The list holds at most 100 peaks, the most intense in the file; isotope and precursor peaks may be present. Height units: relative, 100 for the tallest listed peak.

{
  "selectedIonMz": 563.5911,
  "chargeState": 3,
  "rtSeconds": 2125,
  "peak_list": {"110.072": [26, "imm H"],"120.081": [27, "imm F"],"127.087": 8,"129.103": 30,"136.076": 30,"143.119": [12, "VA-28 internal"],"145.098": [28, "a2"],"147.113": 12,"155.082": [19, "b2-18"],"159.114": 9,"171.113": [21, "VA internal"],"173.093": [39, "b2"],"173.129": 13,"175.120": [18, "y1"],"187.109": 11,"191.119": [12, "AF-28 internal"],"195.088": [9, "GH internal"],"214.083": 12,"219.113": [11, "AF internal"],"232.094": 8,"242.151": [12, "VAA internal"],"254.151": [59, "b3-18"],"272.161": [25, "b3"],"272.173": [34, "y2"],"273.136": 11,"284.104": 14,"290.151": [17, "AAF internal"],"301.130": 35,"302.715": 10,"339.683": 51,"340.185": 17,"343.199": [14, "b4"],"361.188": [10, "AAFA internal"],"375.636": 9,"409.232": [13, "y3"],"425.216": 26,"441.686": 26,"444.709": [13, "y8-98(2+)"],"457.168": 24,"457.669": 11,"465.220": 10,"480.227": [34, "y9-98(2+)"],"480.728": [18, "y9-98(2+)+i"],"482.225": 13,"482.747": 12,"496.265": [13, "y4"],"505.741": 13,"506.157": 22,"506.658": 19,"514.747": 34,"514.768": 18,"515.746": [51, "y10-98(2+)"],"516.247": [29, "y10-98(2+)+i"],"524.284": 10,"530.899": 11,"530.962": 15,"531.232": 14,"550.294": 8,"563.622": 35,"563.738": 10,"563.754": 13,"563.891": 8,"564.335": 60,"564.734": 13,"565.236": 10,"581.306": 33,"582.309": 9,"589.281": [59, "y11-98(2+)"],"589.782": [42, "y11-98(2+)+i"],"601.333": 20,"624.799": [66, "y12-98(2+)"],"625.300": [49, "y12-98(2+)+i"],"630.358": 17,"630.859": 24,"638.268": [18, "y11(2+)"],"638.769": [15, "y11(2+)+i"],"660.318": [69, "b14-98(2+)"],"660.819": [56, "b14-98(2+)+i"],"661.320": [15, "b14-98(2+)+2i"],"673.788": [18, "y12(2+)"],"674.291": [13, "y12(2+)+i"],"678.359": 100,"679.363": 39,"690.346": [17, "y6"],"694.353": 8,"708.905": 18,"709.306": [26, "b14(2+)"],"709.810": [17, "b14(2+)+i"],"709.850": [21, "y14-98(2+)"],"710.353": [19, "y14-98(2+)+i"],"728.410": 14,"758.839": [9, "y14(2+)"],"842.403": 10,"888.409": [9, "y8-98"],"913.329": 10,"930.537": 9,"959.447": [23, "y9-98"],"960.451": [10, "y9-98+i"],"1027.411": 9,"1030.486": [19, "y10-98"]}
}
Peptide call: ATVAAFAAS[Phospho]EGHSHPR - 0.99
Modified residues: phosphorylation on S9
Calculated mass: 1687.7468 Da
Precursor error: +2.8 ppm
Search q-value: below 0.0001
Neutral mass: 1687.751 Da
Residues the ladder does not order: A1-T2, F6-E10, G11-H12

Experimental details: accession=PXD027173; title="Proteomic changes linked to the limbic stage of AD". Sample: Homo sapiens. Cryostat sections lysed in SDS/DTT, alkylated, ethanol precipitated; lysines chemically acetylated with NAS-d3 for global/acetylome, or Fe(III)-IMAC phosphopeptide enrichment; tryptic digestion; nanoLC C18 on Q Exactive HF-X, top20 or top15 DDA. Conditions of this sample: material: brain tissue, perirhinal cortex; clinical group: Alzheimer's disease (Braak stage III-IV); extract: Fe(III)-IMAC phosphopeptide enrichment. Protease: trypsin. Fragmentation by HCD.